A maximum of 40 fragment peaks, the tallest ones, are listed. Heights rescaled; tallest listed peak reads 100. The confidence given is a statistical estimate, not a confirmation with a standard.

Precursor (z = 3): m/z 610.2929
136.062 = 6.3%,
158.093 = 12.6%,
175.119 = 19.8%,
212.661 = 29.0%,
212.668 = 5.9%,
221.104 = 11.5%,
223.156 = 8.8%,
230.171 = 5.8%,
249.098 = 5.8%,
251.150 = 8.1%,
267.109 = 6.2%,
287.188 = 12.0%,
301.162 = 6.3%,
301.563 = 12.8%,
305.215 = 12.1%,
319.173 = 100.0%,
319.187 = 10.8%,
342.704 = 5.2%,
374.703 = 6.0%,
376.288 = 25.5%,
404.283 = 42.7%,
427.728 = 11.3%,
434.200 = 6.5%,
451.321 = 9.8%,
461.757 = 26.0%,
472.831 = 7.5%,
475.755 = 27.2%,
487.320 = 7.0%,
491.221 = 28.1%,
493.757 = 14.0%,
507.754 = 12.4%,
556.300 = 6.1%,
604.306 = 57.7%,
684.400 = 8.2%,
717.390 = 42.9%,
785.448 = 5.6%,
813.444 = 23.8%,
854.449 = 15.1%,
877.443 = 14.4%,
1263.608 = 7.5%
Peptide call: [TMTpro]-VM[Oxidation]S[Phospho]QEHLLGDGSR
Match probability: 99%
Alternative assignments: none
PTMs: a TMTpro tag on the N-terminus, oxidation on M2 and phosphorylation on S3
Chemical formula: C66[13C]7H123N20[15N]2O28PS
Monoisotopic mass: 1827.8511 Da
Precursor mass error: +3.1 ppm
Explained intensity: 65%
Bond coverage: 8 of 12
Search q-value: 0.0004
Protein's organism: Mus musculus
Stretches of unproven order: M2-E5, G11-S12
Fragment matches:
| m/z | ion |
|---|---|
| 175.119 | y1 |
| 319.173 | y3 |
| 434.200 | y4 |
| 491.221 | y5 |
| 604.306 | y6 |
| 717.390 | y7 |
| 854.449 | y8 |
| 427.728 | y8²⁺ |
| 404.283 | b1 |
| 158.093 | y1-NH3 |
| 301.162 | y3-H2O |
| 487.320 | b2-CH4SO |
| 877.443 | b5-H3PO4 |
| 507.754 | b6-H3PO4²⁺ |
| 376.288 | a1 |
| 223.156 | internal HL-CO |
| 249.098 | internal EH-H2O |
| 251.150 | internal HL |
| 267.109 | internal EH |
| 305.215 | tag ion |

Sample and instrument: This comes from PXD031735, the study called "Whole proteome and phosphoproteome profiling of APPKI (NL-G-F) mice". The sample was obtained from Mus musculus. Experimental condition: material: brain. Proteolysis was carried out with trypsin. How were the spectra acquired? On Q Exactive HF, using HCD.